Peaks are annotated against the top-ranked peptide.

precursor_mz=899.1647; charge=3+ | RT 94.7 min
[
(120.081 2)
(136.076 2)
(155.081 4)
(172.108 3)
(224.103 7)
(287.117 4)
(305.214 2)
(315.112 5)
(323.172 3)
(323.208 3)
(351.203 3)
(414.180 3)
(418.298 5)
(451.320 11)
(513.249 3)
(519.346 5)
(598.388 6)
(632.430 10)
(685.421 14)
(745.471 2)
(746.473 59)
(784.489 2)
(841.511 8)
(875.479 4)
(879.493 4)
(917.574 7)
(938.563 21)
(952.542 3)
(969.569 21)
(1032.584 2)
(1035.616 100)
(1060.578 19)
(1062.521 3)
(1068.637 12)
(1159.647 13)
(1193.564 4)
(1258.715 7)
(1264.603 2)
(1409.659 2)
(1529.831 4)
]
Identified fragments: 1035.616 (y7); 746.473 (b4); 938.563 (y6); 1060.578 (b7); 685.421 (y3); 1159.647 (b8); 451.320 (y1); 632.430 (b3); 841.511 (y5); 1258.715 (b9); 598.388 (y2); 418.298 (b1); 315.112 (int(PGC[Carbamidomethyl])); 519.346 (b2); 1529.831 (b12); 155.081 (int(PG)); 414.180 (int(PGC[Carbamidomethyl]V)); 513.249 (int(PGC[Carbamidomethyl]VV)); 351.203 (int(PPGV)); 120.081 (immonium F); 1032.584 (a7); 305.214 (whole tag); 784.489 (y4)
Proposed peptide: [TMTpro]-ITINPGC[Carbamidomethyl]VVVDGMPPGVSFK[TMTpro]
Conf.: near certain, 99%
Runners-up: none in contention
PTMs: a TMTpro tag on the N-terminus, carbamidomethylation on C7 and a TMTpro tag on K20
Formula: C109[13C]14H201N25[15N]4O33S2
Calculated mass: 2694.4734 Da
Share of listed intensity explained: 78%
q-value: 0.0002

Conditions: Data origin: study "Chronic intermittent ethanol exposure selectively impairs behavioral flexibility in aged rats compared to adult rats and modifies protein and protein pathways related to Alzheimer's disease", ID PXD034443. The sample was prepared from Rattus norvegicus. Sample details: material: hippocampus; time: aged (70 weeks old at start); tmt mix: ethanol gavage and water gavage rats; fraction: 14. The protease used was trypsin. Acquisition was done on Q Exactive HF.